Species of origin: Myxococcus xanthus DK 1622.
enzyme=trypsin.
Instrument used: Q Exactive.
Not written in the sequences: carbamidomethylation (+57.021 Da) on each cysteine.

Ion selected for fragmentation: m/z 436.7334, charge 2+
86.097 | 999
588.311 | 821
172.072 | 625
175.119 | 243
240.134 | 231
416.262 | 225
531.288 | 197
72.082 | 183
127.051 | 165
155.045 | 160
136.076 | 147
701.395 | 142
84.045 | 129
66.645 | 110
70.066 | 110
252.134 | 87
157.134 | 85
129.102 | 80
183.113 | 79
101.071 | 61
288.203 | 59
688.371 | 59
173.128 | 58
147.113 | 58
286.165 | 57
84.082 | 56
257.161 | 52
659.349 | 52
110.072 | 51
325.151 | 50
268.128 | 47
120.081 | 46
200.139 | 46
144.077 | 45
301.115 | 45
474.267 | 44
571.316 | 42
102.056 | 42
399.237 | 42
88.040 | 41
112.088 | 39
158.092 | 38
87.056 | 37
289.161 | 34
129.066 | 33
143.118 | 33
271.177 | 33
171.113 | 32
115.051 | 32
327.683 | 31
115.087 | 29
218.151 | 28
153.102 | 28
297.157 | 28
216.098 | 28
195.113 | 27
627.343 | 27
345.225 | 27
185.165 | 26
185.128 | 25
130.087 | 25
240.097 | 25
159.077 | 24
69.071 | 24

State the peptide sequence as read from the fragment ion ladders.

The precursor m/z of 436.7334 at charge 2+ translates to a neutral mass of 871.452 Da.

Series: y; read from: C-terminus; start: water plus a proton (19.018):
y1 175.119: +156.101 = R
y2 288.203: +113.084 = L/I
y3 416.262: +128.059 = Q
y4 531.288: +115.026 = D
y5 588.311: +57.023 = G
y6 701.395: +113.084 = L/I
Mass difference, last y ion to MH+: 171.06 = possibly G + N (order not shown)

So far the sequence reads {171.06}LGDQLR, with masses in place of the unread parts. L = Leu or Ile.

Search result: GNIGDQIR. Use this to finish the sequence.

171.06 Da is GN, whose residues add up to 171.064.
Total: 871.451 Da calculated, 871.452 Da from the precursor.

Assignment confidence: 0.99
Assignments:
84.045,Imm-Q-NH3
86.097,Imm-L/I
87.056,Imm-N
88.040,Imm-D
101.071,Imm-Q
112.088,Imm-R-NH3
143.118,int(IG-CO)
144.077,a2
155.045,b2-NH3
158.092,y1-NH3
171.113,int(IG)
172.072,b2
175.119,y1
257.161,a3
268.128,b3-NH3
271.177,y2-NH3
288.203,y2
301.115,int(GDQ)
325.151,b4-NH3
399.237,y3-NH3
416.262,y3
531.288,y4
588.311,y5
701.395,y6